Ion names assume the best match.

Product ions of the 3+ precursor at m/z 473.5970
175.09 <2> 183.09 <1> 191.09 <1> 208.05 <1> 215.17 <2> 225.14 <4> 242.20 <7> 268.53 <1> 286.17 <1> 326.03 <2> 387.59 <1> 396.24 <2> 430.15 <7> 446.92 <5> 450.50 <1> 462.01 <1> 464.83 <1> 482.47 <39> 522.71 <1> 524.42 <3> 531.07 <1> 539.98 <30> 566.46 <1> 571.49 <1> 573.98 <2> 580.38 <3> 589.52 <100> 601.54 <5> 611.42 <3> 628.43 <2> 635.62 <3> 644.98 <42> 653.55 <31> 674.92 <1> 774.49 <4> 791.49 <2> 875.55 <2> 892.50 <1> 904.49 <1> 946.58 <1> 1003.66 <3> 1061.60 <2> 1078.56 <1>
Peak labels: 175.09 (y1 +R); 892.50 (y7); 446.92 (y7++); 482.47 (y8++ +A); 1078.56 (y9 +D); 539.98 (y9++); 589.52 (y10++ +V); 653.55 (y11++ +Q); 242.20 (b2 +LQ); 524.42 (y4-NH3); 1061.60 (y9-NH3); 580.38 (y10-H2O++); 225.14 (b2-NH3)
Likeliest peptide: LQVDATYSPIRR, firm, 99%
Modifications: none
Share of listed intensity explained: 70%
Bonds covered: 6 of 11
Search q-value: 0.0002

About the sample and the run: Sample details: run type: fraction series; organism: Candidatus Nanohaloarchaeum antarcticus with Halorubrum lacusprofundi (enrichment co-culture); material: cells (whole cell protein extract); extract: SDS-PAGE gel slice, in-gel trypsin digest; fraction: gel slice below 52 kDa. Proteolysis was carried out with trypsin. Acquisition was done on Orbitrap Fusion Lumos. Fragment tolerance: 0.5 m/z.